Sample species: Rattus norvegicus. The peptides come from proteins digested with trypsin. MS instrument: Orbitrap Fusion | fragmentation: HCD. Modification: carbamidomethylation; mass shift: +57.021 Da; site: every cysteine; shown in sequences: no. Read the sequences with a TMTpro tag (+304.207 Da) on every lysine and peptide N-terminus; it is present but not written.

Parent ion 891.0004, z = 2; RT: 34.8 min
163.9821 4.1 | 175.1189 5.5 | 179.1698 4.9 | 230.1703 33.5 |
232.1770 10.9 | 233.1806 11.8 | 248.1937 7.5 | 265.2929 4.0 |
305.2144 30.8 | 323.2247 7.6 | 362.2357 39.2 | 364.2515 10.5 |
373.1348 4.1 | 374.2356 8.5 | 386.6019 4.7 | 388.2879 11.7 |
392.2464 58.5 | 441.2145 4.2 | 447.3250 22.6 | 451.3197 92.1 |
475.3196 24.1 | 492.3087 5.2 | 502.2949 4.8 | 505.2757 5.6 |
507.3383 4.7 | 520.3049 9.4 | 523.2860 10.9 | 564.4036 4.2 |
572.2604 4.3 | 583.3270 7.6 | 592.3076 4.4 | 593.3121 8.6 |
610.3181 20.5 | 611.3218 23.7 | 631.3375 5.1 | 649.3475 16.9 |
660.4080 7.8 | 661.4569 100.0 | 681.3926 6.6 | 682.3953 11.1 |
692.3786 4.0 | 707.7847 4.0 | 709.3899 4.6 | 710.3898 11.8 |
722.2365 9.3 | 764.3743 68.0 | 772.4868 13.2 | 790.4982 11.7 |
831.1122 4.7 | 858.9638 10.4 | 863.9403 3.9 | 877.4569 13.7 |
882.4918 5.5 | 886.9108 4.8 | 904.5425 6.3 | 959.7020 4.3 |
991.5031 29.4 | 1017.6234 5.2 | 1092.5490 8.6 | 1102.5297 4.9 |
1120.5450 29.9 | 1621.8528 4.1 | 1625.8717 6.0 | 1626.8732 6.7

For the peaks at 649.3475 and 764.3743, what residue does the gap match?
It works out to 115.0268, which fits aspartate (D) (residue mass 115.0269).

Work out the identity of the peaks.
- y(1) +K, 451.3197
- y(2) +I, 564.4036
- y(3) +P, 661.4569
- y(4) +E, 790.4982
- y(5) +N, 904.5425
- y(6) +L, 1017.6234
- b(1) +S, 392.2464
- b(2) +Q, 520.3049
- b(3) +E, 649.3475
- b(4) +D, 764.3743
- b(5) +L, 877.4569
- b(6) +N, 991.5031
- b(7) +E, 1120.5450
- y(4)-H2O, 772.4868
- b(2)-H2O, 502.2949
- b(3)-H2O, 631.3375
- b(7)-H2O, 1102.5297
- a(1), 364.2515
- a(2), 492.3087
- a(7), 1092.5490
- precursor-NH3^2+, 882.4918
- int(QED), 373.1348
- whole tag, 305.2144

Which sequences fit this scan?
SQEDLNEPIK
Match confidence: almost certain, 99%

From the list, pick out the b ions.
b1, b2, b3, b4, b5, b6 and b7.

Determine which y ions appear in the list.
y1, y2, y3, y4, y5 and y6.

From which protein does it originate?
Cytoplasmic linker associated protein 1 (Clasp1, F1LNQ9), residues 1236 to 1245.

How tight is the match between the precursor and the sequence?
The computed m/z is 891.0005; the error is therefore -0.1 ppm.